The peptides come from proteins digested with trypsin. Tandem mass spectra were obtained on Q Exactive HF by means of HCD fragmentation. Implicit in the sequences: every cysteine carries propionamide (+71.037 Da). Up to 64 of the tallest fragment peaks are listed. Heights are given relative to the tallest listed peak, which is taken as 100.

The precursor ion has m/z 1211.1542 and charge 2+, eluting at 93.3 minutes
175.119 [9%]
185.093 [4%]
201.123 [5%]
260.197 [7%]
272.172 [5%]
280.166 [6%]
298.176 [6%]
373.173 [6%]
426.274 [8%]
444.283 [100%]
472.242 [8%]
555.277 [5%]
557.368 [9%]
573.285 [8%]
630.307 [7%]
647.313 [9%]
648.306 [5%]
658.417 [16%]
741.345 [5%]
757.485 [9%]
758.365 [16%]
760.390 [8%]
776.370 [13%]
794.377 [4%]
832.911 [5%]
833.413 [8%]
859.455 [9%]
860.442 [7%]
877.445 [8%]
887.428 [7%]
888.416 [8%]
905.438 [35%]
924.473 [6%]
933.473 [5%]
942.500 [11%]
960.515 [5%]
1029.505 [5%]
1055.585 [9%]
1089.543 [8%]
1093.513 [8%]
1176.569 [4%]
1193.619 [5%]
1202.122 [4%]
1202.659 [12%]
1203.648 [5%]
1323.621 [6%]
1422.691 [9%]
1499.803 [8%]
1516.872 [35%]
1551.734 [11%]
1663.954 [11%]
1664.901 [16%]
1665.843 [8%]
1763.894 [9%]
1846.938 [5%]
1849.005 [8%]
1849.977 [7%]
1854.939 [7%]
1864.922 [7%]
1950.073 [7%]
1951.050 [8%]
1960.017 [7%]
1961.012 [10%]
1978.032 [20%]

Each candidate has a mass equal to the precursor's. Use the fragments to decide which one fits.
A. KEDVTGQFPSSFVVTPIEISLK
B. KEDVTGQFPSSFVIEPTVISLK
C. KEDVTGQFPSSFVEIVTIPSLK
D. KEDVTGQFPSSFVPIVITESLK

Best fit: C

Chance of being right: 0.99
Labelled peaks:
| m/z | ion |
|---|---|
| 185.093 | internal PS |
| 201.123 | internal VT |
| 260.197 | y2 |
| 280.166 | internal IPS-H2O |
| 298.176 | internal IPS |
| 373.173 | b3 |
| 426.274 | y4-H2O |
| 444.283 | y4 |
| 472.242 | b4 |
| 555.277 | b5-H2O |
| 557.368 | y5 |
| 573.285 | b5 |
| 630.307 | b6 |
| 658.417 | y6 |
| 741.345 | b7-NH3 |
| 757.485 | y7 |
| 758.365 | b7 |
| 776.370 | b14^2+ |
| 832.911 | b15^2+ |
| 833.413 | b15^2+ 13C |
| 877.445 | a8 |
| 887.428 | b8-H2O |
| 888.416 | b8-NH3 |
| 905.438 | b8 |
| 924.473 | b17-NH3^2+ |
| 1176.569 | b11 |
| 1202.122 | prec-H2O^2+ |
| 1202.659 | prec-NH3^2+ |
| 1323.621 | b12 |
| 1422.691 | b13 |
| 1516.872 | y14 |
| 1551.734 | b14 |
| 1663.954 | y15 |
| 1763.894 | b16 |
| 1846.938 | b17-H2O |
| 1849.005 | y17 |
| 1864.922 | b17 |
| 1950.073 | y18 |
| 1960.017 | b18-H2O |
| 1961.012 | b18-NH3 |
| 1978.032 | b18 |